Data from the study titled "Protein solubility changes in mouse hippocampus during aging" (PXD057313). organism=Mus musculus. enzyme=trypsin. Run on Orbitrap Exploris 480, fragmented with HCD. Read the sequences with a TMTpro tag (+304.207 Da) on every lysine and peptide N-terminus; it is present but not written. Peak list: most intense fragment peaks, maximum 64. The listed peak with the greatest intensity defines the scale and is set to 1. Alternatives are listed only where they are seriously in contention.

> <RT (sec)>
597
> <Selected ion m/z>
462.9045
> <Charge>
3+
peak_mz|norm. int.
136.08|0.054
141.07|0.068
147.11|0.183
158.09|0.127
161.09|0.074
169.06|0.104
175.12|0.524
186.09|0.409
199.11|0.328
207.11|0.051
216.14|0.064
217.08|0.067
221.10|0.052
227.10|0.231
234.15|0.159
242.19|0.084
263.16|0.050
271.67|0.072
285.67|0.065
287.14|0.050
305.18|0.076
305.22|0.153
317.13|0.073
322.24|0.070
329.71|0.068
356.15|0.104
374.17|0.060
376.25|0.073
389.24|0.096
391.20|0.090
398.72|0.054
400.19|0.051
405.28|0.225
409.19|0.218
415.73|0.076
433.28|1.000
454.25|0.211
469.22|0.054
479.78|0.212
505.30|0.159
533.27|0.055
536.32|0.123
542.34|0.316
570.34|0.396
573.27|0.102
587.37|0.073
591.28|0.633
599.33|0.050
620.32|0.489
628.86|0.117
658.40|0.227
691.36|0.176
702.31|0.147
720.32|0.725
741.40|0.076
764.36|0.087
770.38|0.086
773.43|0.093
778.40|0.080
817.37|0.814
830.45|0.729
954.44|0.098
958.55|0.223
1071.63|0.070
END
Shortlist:
- QHPEEASER, 98%
Mods: only the fixed ones | Elemental formula: C51[13C]7H92N16[15N]2O21 | Explained intensity: 56% | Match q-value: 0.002 | Protein: Tight junction protein 1 (Tjp1, P39447) | Location: 1117-1125 | Measured neutral mass: 1385.692 Da
Fragment ions: 158.09 is y1-NH3 | 175.12 is y1 | 199.11 is int PE-CO | 217.08 is int SE | 227.10 is int PE | 285.67 is b2^2 | 287.14 is y2-NH3 | 305.22 is tag ion | 356.15 is int PEE | 374.17 is y3-NH3 | 391.20 is y3 | 398.72 is b4^2 | 400.19 is y7-H2O^2 | 405.28 is a1 | 409.19 is y7^2 | 433.28 is b1 | 533.27 is b7-H2O^2 | 542.34 is a2 | 570.34 is b2 | 573.27 is y5-H2O | 591.28 is y5 | 702.31 is y6-H2O | 720.32 is y6 | 817.37 is y7 | 954.44 is y8